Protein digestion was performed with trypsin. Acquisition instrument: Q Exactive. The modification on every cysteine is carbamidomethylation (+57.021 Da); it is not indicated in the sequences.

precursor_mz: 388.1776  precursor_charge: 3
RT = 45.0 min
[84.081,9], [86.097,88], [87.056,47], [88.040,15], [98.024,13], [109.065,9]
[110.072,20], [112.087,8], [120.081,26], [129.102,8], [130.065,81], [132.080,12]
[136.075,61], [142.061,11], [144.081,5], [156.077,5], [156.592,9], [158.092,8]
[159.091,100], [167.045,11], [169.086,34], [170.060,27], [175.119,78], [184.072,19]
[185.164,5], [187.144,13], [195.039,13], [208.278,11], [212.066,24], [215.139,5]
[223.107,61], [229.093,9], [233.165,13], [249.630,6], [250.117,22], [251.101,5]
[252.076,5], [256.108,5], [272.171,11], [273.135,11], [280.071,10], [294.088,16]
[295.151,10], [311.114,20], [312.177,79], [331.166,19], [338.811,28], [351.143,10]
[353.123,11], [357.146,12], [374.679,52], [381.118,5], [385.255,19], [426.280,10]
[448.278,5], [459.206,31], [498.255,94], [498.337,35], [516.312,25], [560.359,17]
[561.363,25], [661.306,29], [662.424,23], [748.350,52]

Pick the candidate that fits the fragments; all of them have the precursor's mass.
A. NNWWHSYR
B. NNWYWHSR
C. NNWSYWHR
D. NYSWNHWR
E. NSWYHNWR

Answer: C, NNWSYWHR.

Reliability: almost certain
Peaks accounted for: 87.056 [a1], 110.072 [imm H], 112.087 [imm R-NH3], 136.075 [imm Y], 156.592 [y2++], 158.092 [y1-NH3], 159.091 [imm W], 175.119 [y1], 212.066 [b2-NH3], 223.107 [int(SY-CO)], 229.093 [b2], 249.630 [y3++], 251.101 [int(SY)], 295.151 [y2-NH3], 312.177 [y2], 331.166 [y4++], 374.679 [y5++], 459.206 [y6-NH3++], 498.255 [y3], 748.350 [y5]